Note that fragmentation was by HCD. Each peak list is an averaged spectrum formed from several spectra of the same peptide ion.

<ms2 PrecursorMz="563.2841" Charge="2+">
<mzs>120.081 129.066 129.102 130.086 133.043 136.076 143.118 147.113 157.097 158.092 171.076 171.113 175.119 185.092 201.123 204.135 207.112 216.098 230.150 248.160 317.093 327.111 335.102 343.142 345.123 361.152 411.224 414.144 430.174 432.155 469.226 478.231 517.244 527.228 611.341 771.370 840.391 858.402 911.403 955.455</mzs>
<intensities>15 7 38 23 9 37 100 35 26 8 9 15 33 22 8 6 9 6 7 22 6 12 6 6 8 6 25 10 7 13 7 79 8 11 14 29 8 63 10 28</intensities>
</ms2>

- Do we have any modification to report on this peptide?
  Yes. Modification list: carbamidomethylation on C5.

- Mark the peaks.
    147.113 y1
  248.160 y2
  411.224 y3
  611.341 y5
  771.370 y6
  858.402 y7
  955.455 y8
  478.231 y8(2+)
  171.113 b2
  129.102 y1-H2O
  130.086 y1-NH3
  230.150 y2-H2O
  840.391 y7-H2O
  469.226 y8-H2O(2+)
  143.118 a2
  157.097 int PS-CO
  185.092 int PS
  201.123 int SI
  317.093 int SC[+57.0215]S-H2O
  327.111 int PSC[+57.0215]-H2O
  335.102 int SC[+57.0215]S
  343.142 int C[+57.0215]SI-H2O
  345.123 int PSC[+57.0215]
  361.152 int C[+57.0215]SI
  432.155 int PSC[+57.0215]S
  133.043 C(cam) immonium
  136.076 Y immonium

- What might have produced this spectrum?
  GIPSC[+57.0215]SIYTK
Estimated confidence: high
Lower-ranked matches: none found